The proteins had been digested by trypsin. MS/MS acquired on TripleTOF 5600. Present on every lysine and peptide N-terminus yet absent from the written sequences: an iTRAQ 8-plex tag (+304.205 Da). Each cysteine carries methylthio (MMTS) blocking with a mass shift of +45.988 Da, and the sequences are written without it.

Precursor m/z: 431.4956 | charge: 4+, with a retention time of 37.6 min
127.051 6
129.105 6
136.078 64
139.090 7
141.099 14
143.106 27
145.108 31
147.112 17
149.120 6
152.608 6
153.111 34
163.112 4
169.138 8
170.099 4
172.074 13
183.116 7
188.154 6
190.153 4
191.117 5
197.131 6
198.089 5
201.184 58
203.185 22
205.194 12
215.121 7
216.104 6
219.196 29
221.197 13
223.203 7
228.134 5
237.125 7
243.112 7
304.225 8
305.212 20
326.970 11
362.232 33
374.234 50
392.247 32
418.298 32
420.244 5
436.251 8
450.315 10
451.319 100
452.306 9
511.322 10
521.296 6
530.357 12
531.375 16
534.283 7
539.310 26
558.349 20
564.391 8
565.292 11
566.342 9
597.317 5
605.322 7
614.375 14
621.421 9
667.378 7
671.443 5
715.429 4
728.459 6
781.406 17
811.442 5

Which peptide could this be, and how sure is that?
SFAGNLNTYK
Chance of being right: 99%

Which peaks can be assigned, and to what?
Imm-Y (136.078), intact tag (305.212), b(1) (392.247), y(1) (451.319), a(2) (511.322), b(2)-H2O (521.296), b(2) (539.310), y(2) (614.375), b(4) (667.378), y(3) (715.429), b(5) (781.406)